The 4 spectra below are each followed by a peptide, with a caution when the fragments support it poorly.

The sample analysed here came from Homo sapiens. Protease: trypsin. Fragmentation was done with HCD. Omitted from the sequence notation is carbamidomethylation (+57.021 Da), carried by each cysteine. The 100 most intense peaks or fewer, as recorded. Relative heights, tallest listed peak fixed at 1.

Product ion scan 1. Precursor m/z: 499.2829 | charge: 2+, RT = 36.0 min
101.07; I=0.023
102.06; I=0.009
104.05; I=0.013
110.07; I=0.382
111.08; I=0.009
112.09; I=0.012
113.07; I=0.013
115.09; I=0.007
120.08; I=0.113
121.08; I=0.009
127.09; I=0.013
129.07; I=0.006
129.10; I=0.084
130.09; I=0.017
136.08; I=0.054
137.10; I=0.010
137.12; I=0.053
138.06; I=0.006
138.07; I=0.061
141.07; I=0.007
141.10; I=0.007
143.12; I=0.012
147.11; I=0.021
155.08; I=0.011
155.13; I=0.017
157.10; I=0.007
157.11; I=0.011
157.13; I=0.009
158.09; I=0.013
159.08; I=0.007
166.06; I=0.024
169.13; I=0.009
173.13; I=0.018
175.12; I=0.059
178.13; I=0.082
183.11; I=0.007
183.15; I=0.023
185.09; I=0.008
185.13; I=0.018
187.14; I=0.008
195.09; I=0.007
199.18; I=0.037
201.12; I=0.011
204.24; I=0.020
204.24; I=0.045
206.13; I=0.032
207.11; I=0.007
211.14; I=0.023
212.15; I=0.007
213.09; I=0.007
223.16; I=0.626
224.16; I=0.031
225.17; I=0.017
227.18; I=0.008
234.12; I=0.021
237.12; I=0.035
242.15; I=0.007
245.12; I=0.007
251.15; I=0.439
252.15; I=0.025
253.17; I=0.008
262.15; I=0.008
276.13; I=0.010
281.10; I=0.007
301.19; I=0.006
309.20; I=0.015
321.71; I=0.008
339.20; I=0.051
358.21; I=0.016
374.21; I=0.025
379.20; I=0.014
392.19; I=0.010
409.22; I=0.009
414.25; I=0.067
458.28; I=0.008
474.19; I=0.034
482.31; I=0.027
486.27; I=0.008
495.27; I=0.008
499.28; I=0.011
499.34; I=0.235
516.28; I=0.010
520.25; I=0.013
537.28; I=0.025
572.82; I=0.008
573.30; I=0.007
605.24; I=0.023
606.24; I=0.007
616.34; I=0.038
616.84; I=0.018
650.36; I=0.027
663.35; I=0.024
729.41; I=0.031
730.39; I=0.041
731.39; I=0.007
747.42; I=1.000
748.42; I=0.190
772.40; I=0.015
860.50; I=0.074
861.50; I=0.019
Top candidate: HLPLQFSR - high, 99%
Modified residues: none; Intensity explained: 70%; Protein match: DNA polymerase alpha catalytic subunit (POLA1, P09884); Species: Homo sapiens
Explained peaks: imm(Q) 101.07, imm(H) 110.07, imm(H) 13C 111.08, imm(R-NH3) 112.09, imm(F) 120.08, imm(F) 13C 121.08, y1-H2O 157.11, y1-NH3 158.09, y1 175.12, LP-CO internal 183.15, LP internal 211.14, LP internal 13C 212.15, a2 223.16, a2 13C 224.16, LQ internal 242.15, y2-NH3 245.12, b2 251.15, b2 13C 252.15, y2 262.15, QF internal 276.13, PLQ internal 339.20, y6++ 374.21, y3-NH3 392.19, y3 409.22, PLQF internal 486.27, precursor++ 499.28, y4-NH3 520.25, y4 537.28, PLQFS internal 573.30, y5 650.36, y6-H2O 729.41, y6-NH3 730.39, y6-NH3 13C 731.39, y6 747.42, y6 13C 748.42, y7 860.50, y7 13C 861.50

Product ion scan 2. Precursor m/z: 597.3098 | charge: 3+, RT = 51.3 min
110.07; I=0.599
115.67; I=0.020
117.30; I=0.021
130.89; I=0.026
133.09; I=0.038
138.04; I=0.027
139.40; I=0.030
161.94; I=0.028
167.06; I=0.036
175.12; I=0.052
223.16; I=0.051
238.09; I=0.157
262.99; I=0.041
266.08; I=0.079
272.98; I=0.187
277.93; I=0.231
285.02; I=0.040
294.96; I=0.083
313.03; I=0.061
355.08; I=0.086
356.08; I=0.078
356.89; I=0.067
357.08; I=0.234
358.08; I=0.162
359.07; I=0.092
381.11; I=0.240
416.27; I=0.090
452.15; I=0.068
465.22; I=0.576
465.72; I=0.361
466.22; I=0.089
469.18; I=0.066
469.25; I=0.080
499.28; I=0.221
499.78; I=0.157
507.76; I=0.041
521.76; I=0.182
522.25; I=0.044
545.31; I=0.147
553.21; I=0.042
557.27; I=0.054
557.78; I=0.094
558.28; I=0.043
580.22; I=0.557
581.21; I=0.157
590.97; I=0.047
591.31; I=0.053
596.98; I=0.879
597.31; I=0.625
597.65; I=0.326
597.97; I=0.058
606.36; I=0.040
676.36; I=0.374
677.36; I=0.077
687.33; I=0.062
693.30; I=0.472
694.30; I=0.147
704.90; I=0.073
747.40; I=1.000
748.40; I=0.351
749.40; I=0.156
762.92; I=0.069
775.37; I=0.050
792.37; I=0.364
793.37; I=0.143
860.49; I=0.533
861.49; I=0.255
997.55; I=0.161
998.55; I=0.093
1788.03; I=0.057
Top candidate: EHDAQIVHIAMEAGLR - fairly high, 90%
Modified residues: none; Intensity explained: 35%; Protein match: Roquin-2 (RC3H2, Q9HBD1); Species: Homo sapiens
Explained peaks: imm(H) 110.07, y1 175.12, y4 416.27, y9++ 499.28, y9++ 13C 499.78, y5 545.31, y6 676.36, y6 13C 677.36, y13++ 704.90, y7 747.40, y7 13C 748.40, y7 13C2 749.40, y8 860.49, y8 13C 861.49, y9 997.55, y9 13C 998.55

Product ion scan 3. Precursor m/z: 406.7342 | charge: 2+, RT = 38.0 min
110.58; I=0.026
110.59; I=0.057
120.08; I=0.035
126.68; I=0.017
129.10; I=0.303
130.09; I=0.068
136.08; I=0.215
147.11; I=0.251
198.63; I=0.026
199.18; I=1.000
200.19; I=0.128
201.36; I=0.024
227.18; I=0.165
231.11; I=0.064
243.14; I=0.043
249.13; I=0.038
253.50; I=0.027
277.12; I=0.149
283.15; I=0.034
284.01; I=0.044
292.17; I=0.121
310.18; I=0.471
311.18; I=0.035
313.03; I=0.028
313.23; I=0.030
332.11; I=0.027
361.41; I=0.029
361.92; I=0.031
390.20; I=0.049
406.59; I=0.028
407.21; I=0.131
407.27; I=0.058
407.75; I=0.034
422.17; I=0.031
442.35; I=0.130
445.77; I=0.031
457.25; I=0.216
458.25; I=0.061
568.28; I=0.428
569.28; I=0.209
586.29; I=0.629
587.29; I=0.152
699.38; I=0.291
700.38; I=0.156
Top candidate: LIEFYK - low, 50%; alternatively LLEFYK - low, 50%
Explained peaks, taking the likeliest candidate: imm(F) 120.08, y1-H2O 129.10, y1-NH3 130.09, imm(Y) 136.08, y1 147.11, a2 199.18, a2 13C 200.19, b2 227.18, IE internal 243.14, EF-CO internal 249.13, EF internal 277.12, y2-H2O 292.17, y2 310.18, y2 13C 311.18, y3 457.25, y3 13C 458.25, y4-H2O 568.28, y4-H2O 13C 569.28, y4 586.29, y4 13C 587.29, y5 699.38, y5 13C 700.38

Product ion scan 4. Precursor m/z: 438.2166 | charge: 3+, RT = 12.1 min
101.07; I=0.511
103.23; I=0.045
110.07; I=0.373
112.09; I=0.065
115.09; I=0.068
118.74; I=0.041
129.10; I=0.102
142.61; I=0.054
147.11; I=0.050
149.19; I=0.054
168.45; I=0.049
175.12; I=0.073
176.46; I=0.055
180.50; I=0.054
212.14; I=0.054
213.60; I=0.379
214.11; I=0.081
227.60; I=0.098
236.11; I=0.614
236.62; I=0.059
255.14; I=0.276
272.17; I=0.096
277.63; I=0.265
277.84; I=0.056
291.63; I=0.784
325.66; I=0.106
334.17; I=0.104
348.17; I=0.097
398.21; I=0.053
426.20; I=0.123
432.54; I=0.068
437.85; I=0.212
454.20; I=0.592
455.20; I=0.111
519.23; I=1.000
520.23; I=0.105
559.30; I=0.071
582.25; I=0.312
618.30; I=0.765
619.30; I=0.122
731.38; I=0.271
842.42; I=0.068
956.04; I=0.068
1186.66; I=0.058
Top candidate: RCHQLVSCPR - high, 99%
Modified residues: only the fixed ones; Intensity explained: 68%; Protein match: Pro-epidermal growth factor (EGF, P01133); Species: Homo sapiens
Explained peaks: imm(Q) 101.07, imm(H) 110.07, imm(R-NH3) 112.09, y1 175.12, b3++ 227.60, y2-NH3 255.14, y2 272.17, b4++ 291.63, b5++ 348.17, a3 426.20, precursor-NH3+++ 432.54, b3 454.20, b3 13C 455.20, y4 519.23, y4 13C 520.23, b4 582.25, y5 618.30, y5 13C 619.30, y6 731.38, y7-NH3 842.42